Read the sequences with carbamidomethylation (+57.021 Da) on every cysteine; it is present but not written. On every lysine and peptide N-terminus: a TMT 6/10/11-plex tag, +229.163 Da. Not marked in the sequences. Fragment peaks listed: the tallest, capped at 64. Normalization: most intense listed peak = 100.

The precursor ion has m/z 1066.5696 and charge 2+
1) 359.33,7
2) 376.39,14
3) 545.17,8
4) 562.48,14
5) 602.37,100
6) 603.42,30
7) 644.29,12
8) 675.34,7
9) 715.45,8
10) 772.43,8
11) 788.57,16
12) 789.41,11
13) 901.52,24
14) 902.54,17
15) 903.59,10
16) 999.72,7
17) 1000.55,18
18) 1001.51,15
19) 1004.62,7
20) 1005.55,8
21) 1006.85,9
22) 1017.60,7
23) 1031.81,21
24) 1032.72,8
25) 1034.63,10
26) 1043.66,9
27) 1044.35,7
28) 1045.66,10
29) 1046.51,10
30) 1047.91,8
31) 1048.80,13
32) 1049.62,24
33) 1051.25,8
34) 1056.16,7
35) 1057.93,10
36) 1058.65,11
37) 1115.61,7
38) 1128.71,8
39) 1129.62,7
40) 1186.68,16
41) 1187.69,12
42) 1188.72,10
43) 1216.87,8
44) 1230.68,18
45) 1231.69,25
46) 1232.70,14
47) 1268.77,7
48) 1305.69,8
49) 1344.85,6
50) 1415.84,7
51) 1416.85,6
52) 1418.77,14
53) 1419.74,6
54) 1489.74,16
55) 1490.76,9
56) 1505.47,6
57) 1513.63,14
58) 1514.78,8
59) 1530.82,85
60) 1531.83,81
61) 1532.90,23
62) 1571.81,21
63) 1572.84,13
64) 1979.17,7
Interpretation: EMGQLIVQSAEDPEK
Assignment confidence: very strong
Mods: only the fixed ones; Cleavages seen: 8 of 14; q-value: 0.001; Observed mass: 2131.125 Da
Ion assignments: y1 at 376.39; y3 at 602.37; y7 at 1004.62; y9 at 1231.69; y10 at 1344.85; b4 at 675.34; b5 at 788.57; b6 at 901.52; b7 at 1000.55; b8 at 1128.71; b11 at 1415.84; b12 at 1530.82; y8-NH3 at 1115.61; b10-H2O at 1268.77; parent-H2O²⁺ at 1057.93; y3 iso1 at 603.42; b6 iso1 at 902.54; b8 iso1 at 1129.62; y9 iso1 at 1232.70; b11 iso1 at 1416.85; b12 iso1 at 1531.83

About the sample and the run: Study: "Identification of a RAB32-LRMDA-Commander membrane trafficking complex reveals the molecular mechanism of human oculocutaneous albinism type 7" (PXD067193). The sample under study is from Homo sapiens. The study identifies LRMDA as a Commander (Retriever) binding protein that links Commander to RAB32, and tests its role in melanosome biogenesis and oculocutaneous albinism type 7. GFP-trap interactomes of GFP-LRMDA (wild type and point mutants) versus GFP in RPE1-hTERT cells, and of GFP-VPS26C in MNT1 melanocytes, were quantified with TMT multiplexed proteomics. Experimental condition: material: GFP-trap pulldown from cultured cells; treatment: GFP-trap pull-down; method: TMT 10plex, high-pH fractionated, SPS-MS3, Proteome Discoverer result file. The peptides come from proteins digested with trypsin. Fragmented by CID. Fragment tolerance: 0.5 m/z.